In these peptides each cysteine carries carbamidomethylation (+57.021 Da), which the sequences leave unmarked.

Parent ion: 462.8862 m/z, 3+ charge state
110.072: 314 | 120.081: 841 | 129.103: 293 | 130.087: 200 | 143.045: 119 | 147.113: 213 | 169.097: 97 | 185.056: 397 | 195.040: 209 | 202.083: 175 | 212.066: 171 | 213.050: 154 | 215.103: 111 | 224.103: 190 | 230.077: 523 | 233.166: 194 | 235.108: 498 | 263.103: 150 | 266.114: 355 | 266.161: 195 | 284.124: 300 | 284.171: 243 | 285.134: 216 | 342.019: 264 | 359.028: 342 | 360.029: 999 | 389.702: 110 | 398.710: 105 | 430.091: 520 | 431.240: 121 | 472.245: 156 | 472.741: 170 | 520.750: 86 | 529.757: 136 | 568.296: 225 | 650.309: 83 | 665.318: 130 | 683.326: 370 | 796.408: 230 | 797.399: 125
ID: DNVDFLDHFHK
Match probability: 0.99
Elemental formula: C63H87N17O19
Intensity explained: 58%
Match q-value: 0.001
Protein: YmaF family (CD630_36200, Q181M3)
Residues: 66-76
Precursor neutral mass: 1385.637 Da
Stretches of unproven order: D1-N2
Assigned peaks:
110.072 → Imm-H
120.081 → Imm-F
129.103 → y1-H2O
130.087 → y1-NH3
147.113 → y1
202.083 → a2
212.066 → b2-H2O
213.050 → b2-NH3
215.103 → VD internal
230.077 → b2
235.108 → DF-CO internal
263.103 → DF internal
266.161 → y2-H2O
284.171 → y2
285.134 → HF internal
389.702 → y6-H2O 2+
398.710 → y6 2+
431.240 → y3
472.245 → y7 2+
520.750 → y8-H2O 2+
529.757 → y8 2+
568.296 → y4
665.318 → y5-H2O
683.326 → y5
796.408 → y6

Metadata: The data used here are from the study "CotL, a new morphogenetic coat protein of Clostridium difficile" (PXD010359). Source species: Clostridioides difficile 630. Sample details: strain: 630; material: spores; extract: total spore proteins, urea 8 M. Enzyme: trypsin. The peptide ions were fragmented by HCD; the mass spectrometer was Q Exactive HF.